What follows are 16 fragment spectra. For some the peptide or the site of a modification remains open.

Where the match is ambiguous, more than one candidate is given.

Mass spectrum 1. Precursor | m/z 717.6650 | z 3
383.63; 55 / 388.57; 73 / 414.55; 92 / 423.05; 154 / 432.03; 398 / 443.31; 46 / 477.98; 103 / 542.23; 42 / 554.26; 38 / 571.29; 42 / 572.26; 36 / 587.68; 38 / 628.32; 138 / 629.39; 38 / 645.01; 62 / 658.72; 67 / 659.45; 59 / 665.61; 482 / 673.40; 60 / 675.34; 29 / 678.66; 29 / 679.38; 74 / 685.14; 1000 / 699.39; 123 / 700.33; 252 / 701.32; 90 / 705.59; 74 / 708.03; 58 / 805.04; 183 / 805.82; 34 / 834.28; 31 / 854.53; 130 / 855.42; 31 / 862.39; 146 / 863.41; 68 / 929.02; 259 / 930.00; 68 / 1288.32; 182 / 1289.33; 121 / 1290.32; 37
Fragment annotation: y5 (571.29); y6 (628.32); y8 (862.39); y8++ (432.03); y12++ (658.72); y14++ (805.04); y15++ (854.53); y16++ (929.02); y17+++ (665.61); b5 (542.23); b7 (834.28); b11 (1288.32); b11++ (645.01); y5-NH3 (554.26); y6 M+1 (629.39); y8 M+1 (863.41); b11 M+1 (1289.33)
Rank 1: VGHC(mmts)VYETHTDPHGGKNPR via the M+1 peak (confident)
Neutral mass: 2149.973 Da (M+1 peak)

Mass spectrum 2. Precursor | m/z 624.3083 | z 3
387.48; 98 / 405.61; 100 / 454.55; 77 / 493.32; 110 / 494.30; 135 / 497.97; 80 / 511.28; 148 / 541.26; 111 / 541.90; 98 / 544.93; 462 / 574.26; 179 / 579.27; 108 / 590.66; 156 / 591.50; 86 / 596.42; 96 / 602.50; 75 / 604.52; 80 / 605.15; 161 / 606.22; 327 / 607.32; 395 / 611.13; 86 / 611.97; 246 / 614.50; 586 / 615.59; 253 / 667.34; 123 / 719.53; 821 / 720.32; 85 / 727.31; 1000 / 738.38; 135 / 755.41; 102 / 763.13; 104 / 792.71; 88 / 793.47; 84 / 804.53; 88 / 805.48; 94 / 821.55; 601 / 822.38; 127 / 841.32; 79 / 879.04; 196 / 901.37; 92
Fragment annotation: y6 (574.26); y9++ (454.55); y10++ (497.97); y11++ (541.26); y15++ (719.53); y17++ (821.55); y18++ (879.04)
Rank 1: LDGFGEAVSSPHVPSTGGR via the M+1 peak (confident)
Neutral mass: 1869.903 Da (M+1 peak)

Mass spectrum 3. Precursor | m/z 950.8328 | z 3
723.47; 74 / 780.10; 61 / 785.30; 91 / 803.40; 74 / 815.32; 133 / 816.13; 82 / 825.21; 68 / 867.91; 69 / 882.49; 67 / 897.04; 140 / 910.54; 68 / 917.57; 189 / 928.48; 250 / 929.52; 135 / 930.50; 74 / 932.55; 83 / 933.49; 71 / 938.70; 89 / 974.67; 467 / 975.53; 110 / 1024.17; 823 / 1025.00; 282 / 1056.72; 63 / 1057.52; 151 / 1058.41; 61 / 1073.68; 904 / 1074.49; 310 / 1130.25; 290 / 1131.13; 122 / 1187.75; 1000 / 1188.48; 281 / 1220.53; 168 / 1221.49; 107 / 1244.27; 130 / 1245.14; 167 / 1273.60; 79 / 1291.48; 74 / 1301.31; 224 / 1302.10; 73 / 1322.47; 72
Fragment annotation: y15++ (825.21); y17++ (917.57); y18++ (974.67); y19++ (1024.17); y20++ (1073.68); y21++ (1130.25); y22++ (1187.75); y23++ (1244.27); y25++ (1301.31); y25+++ (867.91); b8 (803.40); b8-H2O (785.30)
Rank 1: TFGGIDIVVNNASAIMLTGTLETPMKR via the M+1 peak (probable)
Neutral mass: 2849.477 Da (M+1 peak)

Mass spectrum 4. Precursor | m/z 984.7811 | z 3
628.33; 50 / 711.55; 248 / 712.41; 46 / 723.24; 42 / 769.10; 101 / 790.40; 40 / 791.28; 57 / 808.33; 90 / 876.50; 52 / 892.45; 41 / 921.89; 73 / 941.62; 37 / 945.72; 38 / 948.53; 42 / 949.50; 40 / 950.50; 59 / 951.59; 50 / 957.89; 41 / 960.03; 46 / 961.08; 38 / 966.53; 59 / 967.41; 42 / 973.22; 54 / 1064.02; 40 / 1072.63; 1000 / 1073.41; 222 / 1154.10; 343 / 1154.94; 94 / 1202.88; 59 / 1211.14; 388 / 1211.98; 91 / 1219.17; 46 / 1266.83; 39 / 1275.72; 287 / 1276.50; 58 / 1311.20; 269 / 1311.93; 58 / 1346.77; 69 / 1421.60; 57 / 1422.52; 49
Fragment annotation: y12 (1421.60); y12++ (711.55); y13++ (769.10); y18++ (1072.63); y19++ (1154.10); y20++ (1211.14); y21++ (1275.72); y22++ (1311.20); y23++ (1346.77); b8 (808.33); b8-H2O (790.40); b8-NH3 (791.28); y12 M+1 (1422.52)
Rank 1: STAAAENYPFC(mmts)TIDPNENRVPVPDER via the M+1 peak (probable)
Neutral mass: 2951.321 Da (M+1 peak)

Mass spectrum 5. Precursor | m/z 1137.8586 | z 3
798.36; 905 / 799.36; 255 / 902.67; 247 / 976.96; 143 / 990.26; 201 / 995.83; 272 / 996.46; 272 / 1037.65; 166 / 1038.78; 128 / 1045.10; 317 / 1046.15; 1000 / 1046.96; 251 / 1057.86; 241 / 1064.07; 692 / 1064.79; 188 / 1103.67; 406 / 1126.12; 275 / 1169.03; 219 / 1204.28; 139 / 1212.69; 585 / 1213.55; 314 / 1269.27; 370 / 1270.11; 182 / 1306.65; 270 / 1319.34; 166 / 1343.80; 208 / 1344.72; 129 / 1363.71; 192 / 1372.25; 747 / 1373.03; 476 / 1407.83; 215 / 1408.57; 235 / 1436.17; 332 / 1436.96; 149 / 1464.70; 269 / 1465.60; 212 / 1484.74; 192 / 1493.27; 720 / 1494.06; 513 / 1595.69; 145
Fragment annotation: y8 (798.36); y18++ (902.67); y21++ (1046.15); y22++ (1103.67); y23++ (1169.03); y24++ (1212.69); y25++ (1269.27); y26++ (1343.80); y27++ (1372.25); y28++ (1407.83); y29++ (1436.17); y30++ (1464.70); y30+++ (976.96); y31++ (1493.27); y32+++ (1045.10); y33++ (1595.69); y33+++ (1064.07); b14 (1319.34); b22++ (1064.79); b27++ (1306.65); y20++ or y31+++ (995.83); y8 M+1 (799.36)
Rank 1: GYGFGGGAGC(mmts)LSMDTGEHLGNTALNGKPGGAQNVR via the M+2 peak (confident)
Neutral mass: 3410.554 Da (M+2 peak)

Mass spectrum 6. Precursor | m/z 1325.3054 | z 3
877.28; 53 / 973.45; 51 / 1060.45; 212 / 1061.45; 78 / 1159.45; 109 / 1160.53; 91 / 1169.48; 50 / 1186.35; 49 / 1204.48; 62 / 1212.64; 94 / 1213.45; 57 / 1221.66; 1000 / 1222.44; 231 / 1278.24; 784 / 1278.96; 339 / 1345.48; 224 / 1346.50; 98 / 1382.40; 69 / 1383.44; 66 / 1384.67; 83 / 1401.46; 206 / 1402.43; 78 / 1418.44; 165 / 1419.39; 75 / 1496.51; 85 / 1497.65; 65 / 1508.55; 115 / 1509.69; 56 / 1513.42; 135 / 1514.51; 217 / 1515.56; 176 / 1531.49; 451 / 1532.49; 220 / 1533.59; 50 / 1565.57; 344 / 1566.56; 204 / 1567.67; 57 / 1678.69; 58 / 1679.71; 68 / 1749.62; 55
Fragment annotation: y8 (973.45); y9 (1060.45); y10 (1159.45); y11 (1345.48); y12 (1508.55); y13 (1565.57); y14 (1678.69); y15 (1749.62); y21++ (1221.66); y22++ (1278.24); b12 (1418.44); b13 (1531.49); y21-H2O++ (1212.64); b10-H2O (1186.35); b12-NH3 (1401.46); b13-NH3 (1514.51); y9 M+1 (1061.45); y10 M+1 (1160.53); y11 M+1 (1346.50); b12-NH3 M+1 (1402.43); b12 M+1 (1419.39); y12 M+1 (1509.69); b13-NH3 M+1 (1515.56); b13 M+1 (1532.49); y13 M+1 (1566.56); y14 M+1 (1679.71)
Rank 1: QSWEDKDSEVTIIPTYDTDALGYWVSENEELLVK via the M+1 peak (probable)
Neutral mass: 3972.894 Da (M+1 peak)

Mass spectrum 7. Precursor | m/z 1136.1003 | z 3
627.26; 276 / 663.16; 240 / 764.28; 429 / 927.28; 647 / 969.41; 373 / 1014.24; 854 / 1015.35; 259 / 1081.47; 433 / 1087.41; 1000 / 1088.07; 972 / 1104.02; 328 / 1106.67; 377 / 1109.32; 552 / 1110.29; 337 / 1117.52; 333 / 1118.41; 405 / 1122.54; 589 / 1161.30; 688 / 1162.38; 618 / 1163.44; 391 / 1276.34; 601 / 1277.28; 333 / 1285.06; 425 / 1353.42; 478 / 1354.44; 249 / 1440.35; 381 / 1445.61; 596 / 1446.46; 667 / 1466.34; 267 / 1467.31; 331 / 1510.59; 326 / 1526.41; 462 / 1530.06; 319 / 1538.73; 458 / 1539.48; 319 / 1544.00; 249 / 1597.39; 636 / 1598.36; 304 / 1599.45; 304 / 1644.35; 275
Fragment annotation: y6 (663.16); y7 (764.28); y8 (927.28); y9 (1014.24); y10 (1161.30); y11 (1276.34); y13 (1526.41); y14 (1597.39); y18++ (969.41); y24++ (1285.06); y27++ (1445.61); y29++ (1538.73); y31+++ (1087.41); b15 (1467.31); b23++ (1122.54); b30++ (1544.00); y9 M+1 (1015.35); y10 M+1 (1162.38); y11 M+1 (1277.28); y14 M+1 (1598.36)
Rank 1: SGPSGEGC(mmts)DDEGKSDGPADASYDFSYTNDDSGR via the M+2 peak (probable)
Neutral mass: 3405.279 Da (M+2 peak)

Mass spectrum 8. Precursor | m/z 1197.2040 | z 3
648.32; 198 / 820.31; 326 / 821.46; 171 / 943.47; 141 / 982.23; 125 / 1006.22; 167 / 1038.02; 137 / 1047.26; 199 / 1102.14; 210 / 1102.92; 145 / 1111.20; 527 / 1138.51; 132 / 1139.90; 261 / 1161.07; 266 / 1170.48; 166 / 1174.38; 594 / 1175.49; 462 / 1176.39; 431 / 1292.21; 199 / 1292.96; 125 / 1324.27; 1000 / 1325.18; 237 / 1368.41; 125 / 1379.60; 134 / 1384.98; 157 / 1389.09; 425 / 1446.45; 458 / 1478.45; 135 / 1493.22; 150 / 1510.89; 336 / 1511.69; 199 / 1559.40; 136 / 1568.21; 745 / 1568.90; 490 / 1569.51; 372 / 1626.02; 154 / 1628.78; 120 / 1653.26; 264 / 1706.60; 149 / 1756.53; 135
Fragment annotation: y6 (648.32); y8 (820.31); y10 (1006.22); y12 (1174.38); y21++ (1111.20); y25++ (1324.27); y26++ (1389.09); y27++ (1446.45); y28++ (1510.89); y29++ (1568.21); y31++ (1653.26); b11 (1138.51); b13 (1368.41); b24++ (1292.21); b26++ (1384.98); b31++ (1628.78); y21-H2O++ (1102.14); y26-H2O++ (1379.60); y19++ or b18-H2O++ (982.23); y8 M+1 (821.46); y12 M+1 (1175.49)
Rank 1: LGLGIDEDEPVMVEEEKPDTAM(ox)PAADGDAEDASR via the M+1 peak (likely); LGLGIDEDEPVM(ox)VEEEKPDTAMPAADGDAEDASR via the M+1 peak (unlikely)
Neutral mass: 3588.590 Da (M+1 peak)

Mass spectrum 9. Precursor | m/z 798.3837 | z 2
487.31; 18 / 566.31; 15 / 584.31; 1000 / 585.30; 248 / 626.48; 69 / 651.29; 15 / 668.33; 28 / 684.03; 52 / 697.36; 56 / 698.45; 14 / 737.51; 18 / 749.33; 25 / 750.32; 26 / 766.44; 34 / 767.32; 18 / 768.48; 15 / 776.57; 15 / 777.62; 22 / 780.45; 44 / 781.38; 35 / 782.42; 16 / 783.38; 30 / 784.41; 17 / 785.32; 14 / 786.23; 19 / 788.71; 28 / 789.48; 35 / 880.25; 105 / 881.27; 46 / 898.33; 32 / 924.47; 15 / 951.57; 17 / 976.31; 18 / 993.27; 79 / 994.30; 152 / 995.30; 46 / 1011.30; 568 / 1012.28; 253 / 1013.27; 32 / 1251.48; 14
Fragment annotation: y5 (584.31); y6 (697.36); y11++ (626.48); y12++ (684.03); b8 (898.33); b9 (1011.30); b8-H2O (880.25); b9-H2O (993.27); b9-NH3 (994.30); y5 M+1 (585.30); y6 M+1 (698.45); b9-NH3 M+1 (995.30); b9 M+1 (1012.28)
Rank 1: EVDPDDNLLPPSQR via the M+1 peak (probable)
Neutral mass: 1594.753 Da (M+1 peak)

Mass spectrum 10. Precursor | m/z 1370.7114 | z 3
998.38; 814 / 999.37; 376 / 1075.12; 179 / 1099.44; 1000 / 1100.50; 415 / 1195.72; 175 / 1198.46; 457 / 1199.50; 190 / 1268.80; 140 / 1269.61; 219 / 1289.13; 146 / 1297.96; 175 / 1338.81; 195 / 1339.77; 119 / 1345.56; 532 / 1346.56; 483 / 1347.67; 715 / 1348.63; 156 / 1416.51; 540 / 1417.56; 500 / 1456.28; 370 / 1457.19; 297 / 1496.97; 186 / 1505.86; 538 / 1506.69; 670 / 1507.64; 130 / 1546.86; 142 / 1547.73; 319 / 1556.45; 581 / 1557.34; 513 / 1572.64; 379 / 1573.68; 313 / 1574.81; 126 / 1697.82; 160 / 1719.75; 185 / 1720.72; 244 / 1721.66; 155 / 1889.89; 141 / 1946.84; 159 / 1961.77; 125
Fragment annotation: y10 (998.38); y11 (1099.44); y12 (1198.46); y13 (1345.56); y14 (1416.51); y16 (1572.64); y17 (1719.75); y19 (1889.89); b18 (1946.84); b20++ (1075.12); b23++ (1195.72); b24++ (1269.61); b26++ (1347.67); b28++ (1456.28); b29++ (1505.86); b30++ (1556.45); b33++ (1697.82); b25-NH3++ or b25-H2O++ (1289.13); b25++ or b38+++ (1297.96); y10 M+1 (999.37); y11 M+1 (1100.50); y12 M+1 (1199.50); y13 M+1 (1346.56); y14 M+1 (1417.56); y16 M+1 (1573.68); y17 M+1 (1720.72)
Rank 1: AVQSFKHPVGISAFNISYSDAGLFGVAFVTPGQQAAEVAK via the M+1 peak (likely); AVQSFKHPVGISAFNISYSDAGLFGVAFVTPGQ(deam)QAAEVAK (unlikely)
Neutral mass: 4109.112 Da (M+1 peak)

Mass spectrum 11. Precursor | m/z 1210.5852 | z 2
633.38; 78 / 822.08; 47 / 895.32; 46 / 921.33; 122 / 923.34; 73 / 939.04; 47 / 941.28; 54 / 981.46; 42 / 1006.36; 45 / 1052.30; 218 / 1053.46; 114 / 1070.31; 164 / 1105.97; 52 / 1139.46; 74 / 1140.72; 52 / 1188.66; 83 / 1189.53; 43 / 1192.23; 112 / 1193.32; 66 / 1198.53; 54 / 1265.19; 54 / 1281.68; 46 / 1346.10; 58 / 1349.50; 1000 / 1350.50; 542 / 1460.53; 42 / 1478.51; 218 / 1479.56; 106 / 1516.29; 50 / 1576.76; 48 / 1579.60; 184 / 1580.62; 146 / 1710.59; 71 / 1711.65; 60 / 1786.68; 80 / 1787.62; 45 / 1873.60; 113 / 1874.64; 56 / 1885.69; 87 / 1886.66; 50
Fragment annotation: y7 (895.32); y9 (1139.46); y11 (1349.50); y12 (1478.51); y13 (1579.60); y14 (1710.59); y15 (1873.60); b8 (941.28); b9 (1070.31); b15 (1786.68); b16 (1885.69); y8-H2O (1006.36); y12-H2O (1460.53); b8-H2O (923.34); b9-H2O (1052.30); b9-H2O M+1 (1053.46); y11 M+1 (1350.50); y12 M+1 (1479.56); y13 M+1 (1580.62); y14 M+1 (1711.65); b15 M+1 (1787.62); y15 M+1 (1874.64); b16 M+1 (1886.66)
Rank 1: GFEVIYMTEPIDEYVVQQMK via the M+1 peak (probable)
Neutral mass: 2419.156 Da (M+1 peak)

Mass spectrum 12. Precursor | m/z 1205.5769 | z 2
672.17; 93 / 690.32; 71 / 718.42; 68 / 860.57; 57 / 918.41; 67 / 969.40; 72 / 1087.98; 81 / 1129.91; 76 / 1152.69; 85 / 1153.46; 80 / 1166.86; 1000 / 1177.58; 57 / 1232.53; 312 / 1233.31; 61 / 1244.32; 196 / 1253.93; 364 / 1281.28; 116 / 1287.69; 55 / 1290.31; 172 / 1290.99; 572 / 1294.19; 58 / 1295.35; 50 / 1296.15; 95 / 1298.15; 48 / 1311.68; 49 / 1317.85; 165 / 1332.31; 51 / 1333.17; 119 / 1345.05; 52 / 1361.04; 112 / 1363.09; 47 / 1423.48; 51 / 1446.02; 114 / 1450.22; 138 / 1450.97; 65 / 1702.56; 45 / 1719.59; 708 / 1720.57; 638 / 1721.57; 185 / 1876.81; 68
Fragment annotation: y5 (718.42); y7 (918.41); y14 (1719.59); y14++ (860.57); b7 (690.32); b7-H2O (672.17); b10-NH3 (969.40); y14 M+1 (1720.57)
Rank 1: TATEMGVPAQETFQTVDLWER via the M+1 peak (likely)
Neutral mass: 2409.139 Da (M+1 peak)

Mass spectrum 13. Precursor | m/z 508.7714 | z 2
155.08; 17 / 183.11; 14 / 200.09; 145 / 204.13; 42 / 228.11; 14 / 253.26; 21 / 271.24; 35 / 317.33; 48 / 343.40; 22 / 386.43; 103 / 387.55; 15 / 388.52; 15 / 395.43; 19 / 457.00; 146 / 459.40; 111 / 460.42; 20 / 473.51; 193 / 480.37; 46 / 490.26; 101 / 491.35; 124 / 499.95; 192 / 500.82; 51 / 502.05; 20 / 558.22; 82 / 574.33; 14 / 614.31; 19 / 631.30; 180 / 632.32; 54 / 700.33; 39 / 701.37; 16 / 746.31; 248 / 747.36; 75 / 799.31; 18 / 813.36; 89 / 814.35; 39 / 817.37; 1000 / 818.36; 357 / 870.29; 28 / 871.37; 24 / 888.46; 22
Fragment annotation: y2 (204.13); y3 (317.33); y5 (459.40); y7 (631.30); y8 (746.31); y9 (817.37); y10++ (473.51); b2 (200.09); b3 (271.24); b6 (558.22); b8 (700.33); b9 (813.36); b10 (870.29); y9-H2O (799.31); b2-NH3 (183.11); b3-H2O (253.26); precursor-H2O++ (499.95); y5 M+1 (460.42); y7 M+1 (632.32); b8 M+1 (701.37); y8 M+1 (747.36); b9 M+1 (814.35); y9 M+1 (818.36)
Rank 1: AKAN(deam)GDAALGK (confident)
Neutral mass: 1015.528 Da

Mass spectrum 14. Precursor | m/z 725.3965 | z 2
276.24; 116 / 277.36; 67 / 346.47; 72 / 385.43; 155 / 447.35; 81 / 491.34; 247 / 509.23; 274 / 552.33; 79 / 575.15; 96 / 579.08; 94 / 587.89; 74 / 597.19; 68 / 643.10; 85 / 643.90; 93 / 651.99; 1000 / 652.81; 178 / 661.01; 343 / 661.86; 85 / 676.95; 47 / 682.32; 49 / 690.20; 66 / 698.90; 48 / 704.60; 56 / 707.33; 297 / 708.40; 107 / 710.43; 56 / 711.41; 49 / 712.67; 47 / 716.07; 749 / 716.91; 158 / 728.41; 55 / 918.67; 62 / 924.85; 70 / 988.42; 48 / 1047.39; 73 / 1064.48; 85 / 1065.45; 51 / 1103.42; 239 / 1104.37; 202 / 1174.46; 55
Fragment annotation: y3 (346.47); y9 (1064.48); b3 (385.43); b6 (728.41); b8 (988.42); b9 (1103.42); b9++ (552.33); b10 (1174.46); b10++ (587.89); b11++ (651.99); y6-NH3 (704.60); y8-H2O (918.67); b6-H2O (710.43); precursor-H2O++ (716.07); y9 M+1 (1065.45); b9 M+1 (1104.37)
Rank 1: RIDQSKPYDAKK via the M+1 peak (confident)
Neutral mass: 1448.778 Da (M+1 peak)

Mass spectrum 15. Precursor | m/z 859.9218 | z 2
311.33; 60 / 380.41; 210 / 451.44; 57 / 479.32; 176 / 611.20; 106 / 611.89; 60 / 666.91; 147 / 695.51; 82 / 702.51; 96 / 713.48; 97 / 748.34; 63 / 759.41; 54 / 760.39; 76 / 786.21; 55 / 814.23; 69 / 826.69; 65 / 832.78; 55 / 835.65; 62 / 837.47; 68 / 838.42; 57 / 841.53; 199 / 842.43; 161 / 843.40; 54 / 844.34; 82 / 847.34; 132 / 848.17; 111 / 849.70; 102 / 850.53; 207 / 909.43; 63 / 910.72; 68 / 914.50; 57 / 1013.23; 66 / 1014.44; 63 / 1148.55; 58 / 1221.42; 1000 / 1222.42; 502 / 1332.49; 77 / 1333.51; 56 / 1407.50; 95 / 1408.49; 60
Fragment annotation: y7 (909.43); y10 (1221.42); y10++ (611.20); y12 (1407.50); b4-H2O (479.32); precursor-H2O++ (850.53); y10 M+1 (1222.42); y12 M+1 (1408.49)
Rank 1: FYSVPNTYEEVLEK via the M+1 peak (possible)
Neutral mass: 1717.829 Da (M+1 peak)

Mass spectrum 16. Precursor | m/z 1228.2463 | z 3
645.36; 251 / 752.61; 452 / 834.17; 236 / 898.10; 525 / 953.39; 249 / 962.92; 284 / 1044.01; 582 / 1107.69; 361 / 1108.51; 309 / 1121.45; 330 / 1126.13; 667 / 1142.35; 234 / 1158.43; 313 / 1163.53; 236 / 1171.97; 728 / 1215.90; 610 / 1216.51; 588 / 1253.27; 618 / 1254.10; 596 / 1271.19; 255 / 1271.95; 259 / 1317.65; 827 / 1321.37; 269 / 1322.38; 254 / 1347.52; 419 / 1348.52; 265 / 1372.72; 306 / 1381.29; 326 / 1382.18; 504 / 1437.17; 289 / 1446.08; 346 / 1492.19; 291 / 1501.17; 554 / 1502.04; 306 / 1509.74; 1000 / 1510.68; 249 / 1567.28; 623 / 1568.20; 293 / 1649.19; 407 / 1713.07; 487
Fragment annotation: y11 (1121.45); y13 (1347.52); y14++ (752.61); y15++ (834.17); y16++ (898.10); y17++ (962.92); y18++ (1044.01); y20++ (1171.97); y22++ (1317.65); y24++ (1446.08); y25++ (1509.74); y26++ (1567.28); y27++ (1649.19); y28++ (1713.07); y28+++ (1142.35); b18++ (1215.90); b21++ (1372.72); b24++ (1501.17); y17-H2O++ (953.39); b5-H2O (645.36); b24-H2O++ (1492.19); y20-NH3++ or y20-H2O++ (1163.53); b19-H2O++ or b19-NH3++ (1271.95); y24-NH3++ or y24-H2O++ (1437.17); y13 M+1 (1348.52)
Rank 1: QQQYDQQQQYQQYQ(deam)QYRPEPSAADVYSALK via the M+2 peak (unlikely); QQQYDQQQQYQQYQQ(deam)YRPEPSAADVYSALK via the M+2 peak (unlikely); QQQYDQQQQ(deam)YQQYQQYRPEPSAADVYSALK via the M+2 peak (unlikely); QQQYDQQQQYQ(deam)QYQQYRPEPSAADVYSALK via the M+2 peak (unlikely)
Neutral mass: 3681.717 Da (M+2 peak)

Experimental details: The sample originates from Bemisia tabaci. Recorded for this sample: material: whole adult insects; medium: cotton seedlings. Proteolytic enzyme: trypsin. Instrument used: LTQ Orbitrap Velos. Fragment tolerance: 0.5 m/z.